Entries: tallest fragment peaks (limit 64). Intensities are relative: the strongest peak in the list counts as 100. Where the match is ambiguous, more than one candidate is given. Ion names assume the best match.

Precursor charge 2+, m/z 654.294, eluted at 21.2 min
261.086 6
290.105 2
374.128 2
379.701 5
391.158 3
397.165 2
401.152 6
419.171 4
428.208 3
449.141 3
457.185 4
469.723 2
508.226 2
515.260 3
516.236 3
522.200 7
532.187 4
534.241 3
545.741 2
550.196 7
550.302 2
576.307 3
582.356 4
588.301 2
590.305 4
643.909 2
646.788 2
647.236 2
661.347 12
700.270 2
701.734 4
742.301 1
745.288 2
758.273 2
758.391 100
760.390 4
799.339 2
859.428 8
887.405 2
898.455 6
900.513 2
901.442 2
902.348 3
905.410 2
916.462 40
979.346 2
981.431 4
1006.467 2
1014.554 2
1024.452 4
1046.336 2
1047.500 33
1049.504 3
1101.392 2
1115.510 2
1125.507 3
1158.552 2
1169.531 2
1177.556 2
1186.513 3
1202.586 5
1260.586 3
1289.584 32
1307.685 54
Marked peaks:
261.086 → b2
379.701 → y7^2+
522.200 → a5
532.187 → b5-18
550.196 → b5
590.305 → y5
661.347 → y6
700.270 → b7-18
758.391 → y7
799.339 → b8-18
898.455 → y9-18
916.462 → y9
1047.500 → y10
Likeliest peptide: MEMGTPAVC(cam)GVR
Reliability: 90%
Modified residues: carbamidomethylation on C9; Share of listed intensity explained: 51%; Cleavages seen: 5 of 11; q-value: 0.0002; Measured neutral mass: 1306.573 Da

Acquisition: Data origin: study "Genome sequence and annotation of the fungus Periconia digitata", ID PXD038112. The material is from Periconia digitata. Enzyme used for proteolysis: trypsin. MS/MS acquired on timsTOF Pro.